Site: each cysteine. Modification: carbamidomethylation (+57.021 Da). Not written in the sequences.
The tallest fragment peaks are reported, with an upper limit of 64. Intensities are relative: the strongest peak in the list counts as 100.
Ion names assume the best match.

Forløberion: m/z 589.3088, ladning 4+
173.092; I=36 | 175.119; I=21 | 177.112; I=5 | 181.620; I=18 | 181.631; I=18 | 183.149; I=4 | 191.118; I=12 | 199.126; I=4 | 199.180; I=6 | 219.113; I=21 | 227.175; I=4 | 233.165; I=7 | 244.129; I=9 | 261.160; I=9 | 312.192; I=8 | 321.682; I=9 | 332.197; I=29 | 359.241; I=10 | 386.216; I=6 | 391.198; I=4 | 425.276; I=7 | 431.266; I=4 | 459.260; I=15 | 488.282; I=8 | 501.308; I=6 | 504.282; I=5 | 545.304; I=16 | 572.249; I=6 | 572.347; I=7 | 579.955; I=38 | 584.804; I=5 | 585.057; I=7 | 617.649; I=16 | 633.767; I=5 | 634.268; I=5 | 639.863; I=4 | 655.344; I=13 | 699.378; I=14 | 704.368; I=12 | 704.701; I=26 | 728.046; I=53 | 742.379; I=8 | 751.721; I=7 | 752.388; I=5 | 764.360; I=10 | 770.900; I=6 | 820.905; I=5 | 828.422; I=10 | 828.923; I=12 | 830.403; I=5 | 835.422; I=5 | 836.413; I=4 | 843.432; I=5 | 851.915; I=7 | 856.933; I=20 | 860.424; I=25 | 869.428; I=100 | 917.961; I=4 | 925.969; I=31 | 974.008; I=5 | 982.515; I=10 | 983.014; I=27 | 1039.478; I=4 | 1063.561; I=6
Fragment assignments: b2 = 173.092 | y1 = 175.119 | b3 = 244.129 | y6++ = 321.682 | int. AFL = 332.197 | y3 = 359.241 | b4 = 391.198 | y4 = 488.282 | b5 = 504.282 | y5 = 545.304 | prec-H2O++++ = 584.804 | prec-H2O++++ isotope = 585.057 | y7 = 699.378 | y14++ = 764.360 | y15++ = 820.905 | y16-H2O++ = 860.424 | y16++ = 869.428 | y17++ = 925.969 | y18-NH3++ = 974.008 | y18++ = 982.515
Proposed sequence: TAAFLLPILSQIYADGPGEALR, carrying a calcium ion in place of two protons (+37.947 Da) at an undetermined site (90%)

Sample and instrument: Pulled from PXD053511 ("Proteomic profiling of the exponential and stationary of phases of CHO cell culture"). Organism(s): Cricetulus griseus. The digestion used trypsin. Acquisition: HCD on Orbitrap Eclipse.